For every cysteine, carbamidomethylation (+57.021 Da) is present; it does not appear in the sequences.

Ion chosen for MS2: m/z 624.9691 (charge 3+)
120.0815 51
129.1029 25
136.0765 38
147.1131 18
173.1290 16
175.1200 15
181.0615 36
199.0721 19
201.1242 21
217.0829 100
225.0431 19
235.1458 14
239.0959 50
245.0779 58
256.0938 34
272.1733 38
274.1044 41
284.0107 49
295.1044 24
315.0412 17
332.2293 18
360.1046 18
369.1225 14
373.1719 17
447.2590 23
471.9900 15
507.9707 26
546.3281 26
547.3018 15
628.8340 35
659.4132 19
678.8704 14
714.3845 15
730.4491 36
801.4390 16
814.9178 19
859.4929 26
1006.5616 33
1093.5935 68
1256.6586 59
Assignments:
ion	m/z
imm. F	120.08
y1-18	129.10
imm. Y	136.08
y1	147.11
a2	217.08
b2	245.08
DSA-18 internal	256.09
DSA internal	274.10
y3	332.23
b3	360.10
DSAV internal	373.17
y4	447.26
y5	546.33
y10^2+	547.30
y11^2+	628.83
y6	659.41
y7	730.45
y15^2+	814.92
y8	859.49
y9	1006.56
y10	1093.59
y11	1256.66
Sequence: DEDSAVYSFEALVDGKK - 99%
Molecular formula: C82H125N19O31
Mass error: +3.5 ppm
Share of listed intensity explained: 65%
Backbone bonds with an ion: 12 of 16
Precursor neutral mass: 1871.885 Da
Order not fixed by the main ion series: D1-E2, S4-V6, G15-K16

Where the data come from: Sample: Homo sapiens. Spectra were acquired by HCD fragmentation.